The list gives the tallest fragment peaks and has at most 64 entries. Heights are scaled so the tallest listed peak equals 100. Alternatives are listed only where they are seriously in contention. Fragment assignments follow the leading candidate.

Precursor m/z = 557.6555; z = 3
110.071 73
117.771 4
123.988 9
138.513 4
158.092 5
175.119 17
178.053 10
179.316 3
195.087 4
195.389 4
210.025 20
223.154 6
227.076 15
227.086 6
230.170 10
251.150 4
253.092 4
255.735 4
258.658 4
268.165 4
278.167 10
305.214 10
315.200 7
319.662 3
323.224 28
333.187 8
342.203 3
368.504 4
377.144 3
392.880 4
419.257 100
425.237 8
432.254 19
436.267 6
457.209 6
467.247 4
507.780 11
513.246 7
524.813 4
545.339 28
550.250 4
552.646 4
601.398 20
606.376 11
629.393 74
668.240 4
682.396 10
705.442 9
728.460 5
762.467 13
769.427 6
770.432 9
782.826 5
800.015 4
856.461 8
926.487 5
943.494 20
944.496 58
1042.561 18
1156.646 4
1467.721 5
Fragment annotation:
175.12 → y1
333.19 → y3
432.25 → y4
545.34 → y5
682.40 → y6
769.43 → y7
856.46 → y8
943.49 → y9
1042.56 → y10
419.26 → b2
629.39 → b4
728.46 → b5
158.09 → y1-NH3
601.40 → a4
223.15 → internal HL-CO
251.15 → internal HL
268.17 → internal GPI
110.07 → H immonium
305.21 → cleaved tag
Matches:
* (tmtpro)-GGPIVSSSHLVSAR (very high, 99%)
Mods: a TMTpro tag on the N-terminus
Formula: C66[13C]7H124N20[15N]2O22
Calculated mass: 1669.9436 Da
Observed mass: 1669.945 Da

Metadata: Cleaved with trypsin. The peptides were measured on Orbitrap Exploris 480. Multiply charged fragments may be listed at their singly charged m/z, since the data were charge-deconvoluted.